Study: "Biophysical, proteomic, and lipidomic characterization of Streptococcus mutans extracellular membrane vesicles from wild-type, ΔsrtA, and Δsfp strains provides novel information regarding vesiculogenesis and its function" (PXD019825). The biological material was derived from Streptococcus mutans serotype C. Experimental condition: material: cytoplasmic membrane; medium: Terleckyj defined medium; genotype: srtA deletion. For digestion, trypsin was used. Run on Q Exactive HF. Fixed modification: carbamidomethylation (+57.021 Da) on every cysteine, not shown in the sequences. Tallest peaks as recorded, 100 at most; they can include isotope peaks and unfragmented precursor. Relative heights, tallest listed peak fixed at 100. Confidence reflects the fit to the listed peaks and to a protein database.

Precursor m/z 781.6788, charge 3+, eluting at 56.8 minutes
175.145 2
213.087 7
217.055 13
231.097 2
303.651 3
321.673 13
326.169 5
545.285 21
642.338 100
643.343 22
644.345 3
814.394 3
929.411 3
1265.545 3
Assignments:
| m/z | ion |
|---|---|
| 545.285 | y5 |
| 642.338 | y6 |
| 321.673 | y6 2+ |
| 814.394 | y8 |
| 929.411 | y9 |
| 231.097 | b2 |
| 213.087 | b2-H2O |
| 326.169 | b3-H2O |
| 1265.545 | b12-H2O |
| 643.343 | y6 13C |
| 644.345 | y6 13C2 |
Interpretation: ETLIEMHGNNGSMDGDPPAAMR
Probability: 60%